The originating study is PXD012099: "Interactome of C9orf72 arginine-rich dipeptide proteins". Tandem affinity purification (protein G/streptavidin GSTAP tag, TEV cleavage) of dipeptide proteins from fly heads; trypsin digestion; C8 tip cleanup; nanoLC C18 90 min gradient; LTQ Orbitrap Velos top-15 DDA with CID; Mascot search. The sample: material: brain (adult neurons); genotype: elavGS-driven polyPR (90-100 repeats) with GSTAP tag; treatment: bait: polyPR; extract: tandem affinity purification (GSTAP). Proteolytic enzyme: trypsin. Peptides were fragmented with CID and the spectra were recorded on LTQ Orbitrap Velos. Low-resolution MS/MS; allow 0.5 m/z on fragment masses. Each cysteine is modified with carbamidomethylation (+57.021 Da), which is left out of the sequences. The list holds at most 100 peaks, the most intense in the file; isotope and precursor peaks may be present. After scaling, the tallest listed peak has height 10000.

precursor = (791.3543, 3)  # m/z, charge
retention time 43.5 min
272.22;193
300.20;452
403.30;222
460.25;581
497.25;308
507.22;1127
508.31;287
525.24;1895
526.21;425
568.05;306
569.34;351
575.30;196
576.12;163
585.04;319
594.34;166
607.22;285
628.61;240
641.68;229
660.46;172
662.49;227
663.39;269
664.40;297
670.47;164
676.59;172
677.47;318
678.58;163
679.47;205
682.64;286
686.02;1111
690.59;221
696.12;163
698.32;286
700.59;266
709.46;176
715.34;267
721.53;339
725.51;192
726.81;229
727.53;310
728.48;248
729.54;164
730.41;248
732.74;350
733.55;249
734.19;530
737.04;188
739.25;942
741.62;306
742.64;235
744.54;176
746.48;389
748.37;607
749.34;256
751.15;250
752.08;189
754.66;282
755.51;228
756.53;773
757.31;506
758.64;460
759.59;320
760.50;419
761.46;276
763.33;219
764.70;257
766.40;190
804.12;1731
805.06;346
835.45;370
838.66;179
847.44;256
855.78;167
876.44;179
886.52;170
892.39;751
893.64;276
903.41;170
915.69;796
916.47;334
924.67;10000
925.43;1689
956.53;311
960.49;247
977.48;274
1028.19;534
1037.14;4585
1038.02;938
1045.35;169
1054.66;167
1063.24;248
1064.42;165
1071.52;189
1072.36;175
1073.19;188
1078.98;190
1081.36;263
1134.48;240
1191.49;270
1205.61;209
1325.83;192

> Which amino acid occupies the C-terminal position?
Arginine, symbol R.

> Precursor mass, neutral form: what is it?
A neutral mass of 2371.041 Da follows from (m/z − 1.00728) × 3.

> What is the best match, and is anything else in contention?
* GGGGAPGAPGSPGGGGFGGQGGGGGFGGGGGR	0.99

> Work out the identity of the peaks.
403.30 is y5, 460.25 is y6, 607.22 is y7, 664.40 is y8, 892.39 is y12, 1134.48 is y15, 698.32 is y18 2+, 726.81 is y19 2+, 804.12 is y21 2+, 847.44 is y22 2+, 924.67 is y24 2+, 1037.14 is y27 2+, 300.20 is b5, 525.24 is b8, 679.47 is b10, 977.48 is b14, 507.22 is b8-H2O, 748.37 is b11-H2O, 508.31 is b8-H2O isotope, 526.21 is b8 isotope, 749.34 is b11-H2O isotope

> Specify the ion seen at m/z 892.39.
Ion y12 is the peak at m/z 892.39: the last 12 residues (GGGGGFGGGGGR), charge 1+.